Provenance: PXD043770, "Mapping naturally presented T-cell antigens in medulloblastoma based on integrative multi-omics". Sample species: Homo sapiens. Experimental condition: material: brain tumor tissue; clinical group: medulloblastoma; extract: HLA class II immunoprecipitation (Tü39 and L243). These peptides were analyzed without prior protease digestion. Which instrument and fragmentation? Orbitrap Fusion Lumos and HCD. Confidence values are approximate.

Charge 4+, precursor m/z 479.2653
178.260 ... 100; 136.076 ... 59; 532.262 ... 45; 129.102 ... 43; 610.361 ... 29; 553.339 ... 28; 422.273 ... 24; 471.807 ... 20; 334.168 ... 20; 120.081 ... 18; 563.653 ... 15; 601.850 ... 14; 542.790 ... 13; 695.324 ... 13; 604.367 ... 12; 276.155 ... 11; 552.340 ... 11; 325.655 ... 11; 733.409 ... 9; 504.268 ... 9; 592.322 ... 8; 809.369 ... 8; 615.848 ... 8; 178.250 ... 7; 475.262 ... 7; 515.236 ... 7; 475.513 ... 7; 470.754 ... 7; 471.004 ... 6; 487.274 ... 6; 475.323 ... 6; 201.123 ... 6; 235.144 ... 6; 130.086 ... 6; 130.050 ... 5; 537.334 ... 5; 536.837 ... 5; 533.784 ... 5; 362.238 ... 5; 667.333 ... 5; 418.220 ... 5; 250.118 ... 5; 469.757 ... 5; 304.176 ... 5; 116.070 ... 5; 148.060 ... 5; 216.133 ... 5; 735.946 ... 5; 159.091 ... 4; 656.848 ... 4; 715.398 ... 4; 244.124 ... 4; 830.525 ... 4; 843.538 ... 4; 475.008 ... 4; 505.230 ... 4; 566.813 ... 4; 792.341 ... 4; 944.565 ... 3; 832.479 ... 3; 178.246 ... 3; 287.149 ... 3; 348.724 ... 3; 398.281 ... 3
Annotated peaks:
* 136.076 = Y immonium
* 532.262 = b4
* 610.361 = y10 2+
* 553.339 = y9 2+
* 422.273 = y7 2+
* 471.807 = y8 2+
* 120.081 = F immonium
* 601.850 = y10-NH3 2+
* 695.324 = b5
* 276.155 = y2
* 504.268 = a4
* 809.369 = b6
* 475.262 = prec-NH3 4+ 13C
* 515.236 = b4-NH3
* 475.513 = prec-NH3 4+ 13C2
* 130.050 = y1-H2O
* 667.333 = a5
* 418.220 = b3
* 304.176 = b2
* 148.060 = y1
* 843.538 = y7
* 475.008 = prec-NH3 4+
* 792.341 = b6-NH3
* 287.149 = b2-NH3
Interpretation: FRNNYNYVIRAKVKE (99%)
Mods: none
Theoretical neutral mass: 1913.0272 Da
Error: +2.6 ppm
Share of listed intensity explained: 46%
Species: Homo sapiens
Observed mass: 1913.032 Da
Order taken from the database: F1-R2, I9-V13